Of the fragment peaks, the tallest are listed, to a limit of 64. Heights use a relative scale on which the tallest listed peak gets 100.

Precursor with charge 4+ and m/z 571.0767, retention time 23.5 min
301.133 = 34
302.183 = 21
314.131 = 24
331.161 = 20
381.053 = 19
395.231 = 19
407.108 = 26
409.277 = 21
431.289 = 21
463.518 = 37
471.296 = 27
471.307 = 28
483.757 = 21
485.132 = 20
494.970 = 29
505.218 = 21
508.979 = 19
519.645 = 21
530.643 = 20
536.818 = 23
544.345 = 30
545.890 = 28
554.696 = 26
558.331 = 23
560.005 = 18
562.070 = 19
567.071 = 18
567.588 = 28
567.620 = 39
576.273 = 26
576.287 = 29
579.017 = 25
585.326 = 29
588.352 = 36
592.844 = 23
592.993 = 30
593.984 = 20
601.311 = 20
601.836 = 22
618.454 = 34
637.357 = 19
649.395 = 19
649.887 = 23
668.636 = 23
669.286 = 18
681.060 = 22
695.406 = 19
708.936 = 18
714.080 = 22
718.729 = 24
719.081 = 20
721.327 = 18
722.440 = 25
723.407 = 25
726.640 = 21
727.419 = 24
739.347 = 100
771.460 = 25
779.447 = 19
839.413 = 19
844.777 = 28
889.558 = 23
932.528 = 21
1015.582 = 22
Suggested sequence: KSLRKYLPESLKVYGTVYH
How sure: probable, 90%
Monoisotopic mass: 2280.2630 Da | Precursor mass error: +6.4 ppm | Backbone bonds with an ion: 8 of 18 | Source protein: Glycine N-acyltransferase (Glyat, Q91XE0) | Species: Mus musculus | Neutral mass: 2280.278 Da | Order not fixed by the main ion series: K1-L7, P8-E9, S10-L11, V17-H19
Fragment assignments: y5 = 576.273, y6 = 739.347, y8 2+ = 483.757, b7 = 889.558, b9 2+ = 558.331, b12 2+ = 722.440, b15 3+ = 588.352, b16 2+ = 932.528, y6-H2O = 721.327, b10-H2O 2+ = 592.844, b11-H2O 2+ = 649.395, b11-NH3 2+ = 649.887

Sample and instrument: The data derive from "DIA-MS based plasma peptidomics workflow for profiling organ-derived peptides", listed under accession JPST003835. The biological material was derived from Mus musculus. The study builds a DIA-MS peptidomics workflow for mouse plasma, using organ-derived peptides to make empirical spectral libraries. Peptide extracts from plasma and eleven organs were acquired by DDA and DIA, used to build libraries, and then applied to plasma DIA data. Conditions of this sample: material: liver; extract: endogenous peptide extract. Enzyme: none (no digestion step). These spectra were measured on timsTOF HT.